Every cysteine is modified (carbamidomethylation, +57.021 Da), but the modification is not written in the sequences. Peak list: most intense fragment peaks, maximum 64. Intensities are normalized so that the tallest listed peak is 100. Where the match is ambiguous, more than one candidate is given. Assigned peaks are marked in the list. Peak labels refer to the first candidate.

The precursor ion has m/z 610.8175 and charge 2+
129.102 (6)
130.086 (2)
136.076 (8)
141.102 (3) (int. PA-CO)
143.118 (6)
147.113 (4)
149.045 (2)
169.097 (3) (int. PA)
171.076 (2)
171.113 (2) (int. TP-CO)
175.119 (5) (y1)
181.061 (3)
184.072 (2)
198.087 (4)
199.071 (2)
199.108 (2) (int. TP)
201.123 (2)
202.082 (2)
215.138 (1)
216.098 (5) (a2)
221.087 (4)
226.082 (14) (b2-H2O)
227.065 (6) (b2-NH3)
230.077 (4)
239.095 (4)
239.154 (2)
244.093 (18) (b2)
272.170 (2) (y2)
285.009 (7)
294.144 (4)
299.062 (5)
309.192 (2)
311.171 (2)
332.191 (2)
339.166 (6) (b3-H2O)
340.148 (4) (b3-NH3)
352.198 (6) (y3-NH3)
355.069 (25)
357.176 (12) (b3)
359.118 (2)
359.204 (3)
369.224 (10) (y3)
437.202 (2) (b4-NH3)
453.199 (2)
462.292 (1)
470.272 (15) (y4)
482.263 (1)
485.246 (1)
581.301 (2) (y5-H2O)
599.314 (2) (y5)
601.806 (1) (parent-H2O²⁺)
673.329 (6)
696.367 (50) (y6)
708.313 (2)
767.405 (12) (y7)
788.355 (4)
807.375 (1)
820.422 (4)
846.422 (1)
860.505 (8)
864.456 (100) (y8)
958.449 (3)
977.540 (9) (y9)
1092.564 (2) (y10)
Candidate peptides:
1. QDLPAPETPPR: 0.99
PTMs: none
Precursor mass error: +0.6 ppm
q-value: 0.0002

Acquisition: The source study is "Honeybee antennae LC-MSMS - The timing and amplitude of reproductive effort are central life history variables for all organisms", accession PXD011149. Sample from Apis mellifera. Proteins were proteolysed with trypsin. Acquisition instrument: Q Exactive.